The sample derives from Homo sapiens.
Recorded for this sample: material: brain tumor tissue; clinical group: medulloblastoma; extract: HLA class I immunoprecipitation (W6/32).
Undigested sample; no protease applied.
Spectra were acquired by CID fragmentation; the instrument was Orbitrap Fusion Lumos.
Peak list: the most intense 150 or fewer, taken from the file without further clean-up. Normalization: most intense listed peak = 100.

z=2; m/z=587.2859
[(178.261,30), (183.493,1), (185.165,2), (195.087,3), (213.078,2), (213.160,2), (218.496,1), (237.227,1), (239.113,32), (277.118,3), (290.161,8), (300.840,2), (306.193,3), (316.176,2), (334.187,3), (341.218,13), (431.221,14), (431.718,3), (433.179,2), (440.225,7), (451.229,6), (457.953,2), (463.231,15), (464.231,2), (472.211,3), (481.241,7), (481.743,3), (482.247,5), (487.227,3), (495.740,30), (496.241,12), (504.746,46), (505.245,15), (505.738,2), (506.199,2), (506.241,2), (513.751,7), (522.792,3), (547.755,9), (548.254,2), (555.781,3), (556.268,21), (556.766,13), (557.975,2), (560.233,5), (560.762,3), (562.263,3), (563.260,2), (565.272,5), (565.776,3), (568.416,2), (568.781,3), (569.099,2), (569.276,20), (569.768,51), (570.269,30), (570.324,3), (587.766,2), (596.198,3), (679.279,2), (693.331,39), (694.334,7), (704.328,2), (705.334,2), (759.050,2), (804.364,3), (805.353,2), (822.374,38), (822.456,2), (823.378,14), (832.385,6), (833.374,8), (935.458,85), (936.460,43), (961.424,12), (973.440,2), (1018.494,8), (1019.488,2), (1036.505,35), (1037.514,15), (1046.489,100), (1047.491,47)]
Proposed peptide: HTLENQREF
How sure: 99%
PTMs: none
Elemental formula: C50H76N16O17
Theoretical neutral mass: 1172.5574 Da
Error: -0.2 ppm
Explained intensity: 51%
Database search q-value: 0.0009
Neutral mass: 1172.557 Da
Order not shown by the fragments: N5-Q6
Matched peaks: 451.229 y3, 693.331 y5, 822.374 y6, 935.458 y7, 1036.505 y8, 239.113 b2, 481.241 b4, 440.225 b7++, 504.746 b8++, 277.118 y2-H2O, 562.263 y4-NH3, 804.364 y6-H2O, 805.353 y6-NH3, 1018.494 y8-H2O, 334.187 b3-H2O, 463.231 b4-H2O, 705.334 b6-H2O, 431.221 b7-H2O++, 495.740 b8-H2O++, 431.718 b7-H2O++ isotope, 464.231 b4-H2O isotope, 496.241 b8-H2O++ isotope, 505.245 b8++ isotope, 694.334 y5 isotope, 823.378 y6 isotope, 936.460 y7 isotope, 1037.514 y8 isotope